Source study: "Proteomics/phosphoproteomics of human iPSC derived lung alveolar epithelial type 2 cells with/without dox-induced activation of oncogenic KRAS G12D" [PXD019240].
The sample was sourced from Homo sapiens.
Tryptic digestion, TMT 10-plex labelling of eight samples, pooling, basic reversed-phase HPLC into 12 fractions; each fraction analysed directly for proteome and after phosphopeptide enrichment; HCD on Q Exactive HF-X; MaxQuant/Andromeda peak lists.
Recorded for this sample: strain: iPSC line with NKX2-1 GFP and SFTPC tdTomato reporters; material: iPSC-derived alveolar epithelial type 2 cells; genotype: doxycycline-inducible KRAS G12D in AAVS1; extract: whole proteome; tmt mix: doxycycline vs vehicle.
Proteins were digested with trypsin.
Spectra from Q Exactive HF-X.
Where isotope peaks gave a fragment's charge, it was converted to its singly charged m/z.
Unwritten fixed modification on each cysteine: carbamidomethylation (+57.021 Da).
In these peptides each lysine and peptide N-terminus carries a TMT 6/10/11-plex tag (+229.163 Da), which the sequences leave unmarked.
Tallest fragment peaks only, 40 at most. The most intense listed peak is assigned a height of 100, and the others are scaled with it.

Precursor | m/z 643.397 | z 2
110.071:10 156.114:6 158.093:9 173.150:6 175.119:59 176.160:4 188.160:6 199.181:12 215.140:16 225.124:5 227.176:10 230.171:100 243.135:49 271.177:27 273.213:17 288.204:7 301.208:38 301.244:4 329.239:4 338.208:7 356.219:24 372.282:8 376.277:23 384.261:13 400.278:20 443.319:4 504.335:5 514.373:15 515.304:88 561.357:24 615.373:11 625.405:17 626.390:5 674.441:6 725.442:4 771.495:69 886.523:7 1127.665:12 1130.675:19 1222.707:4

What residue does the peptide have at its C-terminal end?
Lysine [K].

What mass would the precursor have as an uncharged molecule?
Taking the proton mass 1.00728 off the m/z and then multiplying by 2 gives 1284.779 Da.

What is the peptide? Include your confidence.
AVDPLGQK (0.99)

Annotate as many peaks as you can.
230.171 cleaved tag, 273.213 a1, 301.208 b1, 372.282 a2, 376.277 y1, 400.278 b2, 504.335 y2, 515.304 b3, 561.357 y3, 674.441 y4, 725.442 b5, 771.495 y5, 886.523 y6

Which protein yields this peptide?
Polypeptide N-acetylgalactosaminyltransferase 11 (GALNT11, Q8NCW6), residues 581 to 588.

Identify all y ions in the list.
y1, y2, y3, y4, y5 and y6.

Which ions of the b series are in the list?
b1, b2, b3 and b5.

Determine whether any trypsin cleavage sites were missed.
Missed cleavages: none.